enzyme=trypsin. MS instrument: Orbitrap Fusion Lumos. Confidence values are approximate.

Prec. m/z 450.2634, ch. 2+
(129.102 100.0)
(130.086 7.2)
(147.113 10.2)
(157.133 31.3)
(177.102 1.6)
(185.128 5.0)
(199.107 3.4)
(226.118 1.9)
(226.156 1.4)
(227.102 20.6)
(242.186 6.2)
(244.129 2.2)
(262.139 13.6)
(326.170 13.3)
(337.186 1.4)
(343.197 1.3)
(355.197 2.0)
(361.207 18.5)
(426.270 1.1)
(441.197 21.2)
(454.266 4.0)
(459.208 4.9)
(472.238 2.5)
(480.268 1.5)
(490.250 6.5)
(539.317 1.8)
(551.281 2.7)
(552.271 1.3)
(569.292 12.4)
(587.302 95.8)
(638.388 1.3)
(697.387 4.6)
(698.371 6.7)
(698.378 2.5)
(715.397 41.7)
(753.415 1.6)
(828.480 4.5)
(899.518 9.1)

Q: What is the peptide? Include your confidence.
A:
  ALKPEVDK - confident, 99%

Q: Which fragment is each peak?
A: 129.102 y(1)-H2O, 130.086 y(1)-NH3, 147.113 y(1), 157.133 a(2), 185.128 b(2), 199.107 internal PE-CO, 226.156 internal KP, 227.102 internal PE, 242.186 internal LK, 244.129 y(2)-H2O, 262.139 y(2), 326.170 internal PEV, 337.186 internal KPE-H2O, 343.197 y(3)-H2O, 355.197 internal KPE, 361.207 y(3), 441.197 internal PEVD, 454.266 internal KPEV, 472.238 y(4)-H2O, 490.250 y(4), 539.317 b(5), 569.292 y(5)-H2O, 587.302 y(5), 638.388 b(6), 697.387 y(6)-H2O, 698.371 y(6)-NH3, 715.397 y(6), 753.415 b(7), 828.480 y(7), 899.518 parent

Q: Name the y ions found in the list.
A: y1, y2, y3, y4, y5, y6 and y7.